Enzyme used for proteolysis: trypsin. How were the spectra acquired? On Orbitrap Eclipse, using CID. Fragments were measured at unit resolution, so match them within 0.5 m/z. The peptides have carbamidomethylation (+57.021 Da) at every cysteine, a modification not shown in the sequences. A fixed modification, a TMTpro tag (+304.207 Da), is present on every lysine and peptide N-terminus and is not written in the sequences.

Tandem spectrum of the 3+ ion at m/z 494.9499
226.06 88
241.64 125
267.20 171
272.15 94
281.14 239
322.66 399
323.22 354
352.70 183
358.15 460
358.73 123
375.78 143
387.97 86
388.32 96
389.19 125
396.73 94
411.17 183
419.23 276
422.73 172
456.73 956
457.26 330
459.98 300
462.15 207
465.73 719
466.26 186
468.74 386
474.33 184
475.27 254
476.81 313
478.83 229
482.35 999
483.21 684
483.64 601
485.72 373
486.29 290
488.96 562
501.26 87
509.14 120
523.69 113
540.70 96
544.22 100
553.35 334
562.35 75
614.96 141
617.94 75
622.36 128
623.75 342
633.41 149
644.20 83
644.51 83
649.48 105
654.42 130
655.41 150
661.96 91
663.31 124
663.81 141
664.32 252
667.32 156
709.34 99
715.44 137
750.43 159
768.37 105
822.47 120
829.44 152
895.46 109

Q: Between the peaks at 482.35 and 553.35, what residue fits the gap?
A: For a gap of 71.00, the match is alanine (A), with residue mass 71.04.

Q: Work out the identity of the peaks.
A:
* 272.15 = y2+
* 482.35 = y4+
* 553.35 = y5+
* 654.42 = y6+
* 768.37 = y7+
* 419.23 = b1+
* 644.51 = b3+
* 715.44 = b4+
* 829.44 = b5+
* 465.73 = b6++
* 501.26 = b7++
* 456.73 = b6-H2O++
* 488.96 = p-H2O+++

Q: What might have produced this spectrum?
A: NPQANTAPLPR 0.99

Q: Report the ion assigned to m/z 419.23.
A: Ion b1+ is the peak at m/z 419.23: the first residue (N), charge 1+.

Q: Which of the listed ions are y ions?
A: y2, y4, y5, y6 and y7.

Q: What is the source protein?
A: Uncharacterized protein (KY5_0425, A0A291Q1P0), residues 6 to 16.

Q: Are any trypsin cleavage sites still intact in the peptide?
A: Zero.